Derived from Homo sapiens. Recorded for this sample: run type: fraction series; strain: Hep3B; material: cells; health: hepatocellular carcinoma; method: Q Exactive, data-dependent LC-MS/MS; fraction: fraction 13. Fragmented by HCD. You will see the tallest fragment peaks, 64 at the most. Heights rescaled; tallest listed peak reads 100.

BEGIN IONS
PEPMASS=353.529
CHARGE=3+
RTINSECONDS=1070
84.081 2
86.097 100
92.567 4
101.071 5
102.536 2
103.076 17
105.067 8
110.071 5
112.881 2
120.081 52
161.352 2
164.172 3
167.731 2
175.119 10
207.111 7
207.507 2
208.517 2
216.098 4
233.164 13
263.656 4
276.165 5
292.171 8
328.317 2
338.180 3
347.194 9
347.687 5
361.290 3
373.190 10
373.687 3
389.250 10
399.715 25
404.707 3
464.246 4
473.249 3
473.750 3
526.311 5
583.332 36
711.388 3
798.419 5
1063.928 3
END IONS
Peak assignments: y1 +R = 175.119 | y2 +T = 276.165 | y3 +L = 389.250 | y4 +H = 526.311 | y4^2+ = 263.656 | y5 +G = 583.332 | y5^2+ = 292.171 | y6 +Q = 711.388 | y7 +S = 798.419 | y7^2+ = 399.715 | y8^2+ +F = 473.249 | y6-H2O^2+ = 347.194 | y6-NH3^2+ = 347.687 | y8-H2O^2+ = 464.246 | a2 = 233.164 | int. SQ = 216.098 | imm. L/I = 86.097 | imm. Q = 101.071 | imm. H = 110.071 | imm. F = 120.081
Candidates, best first:
* LFSQGHLTR [0.99]
Modifications: none
Matched intensity: 78%
Backbone bonds with an ion: 8 of 8
From protein: Double-stranded RNA-specific adenosine deaminase (ADAR, P55265)
Residues: 1070-1078
Organism: Homo sapiens
Precursor neutral mass: 1057.565 Da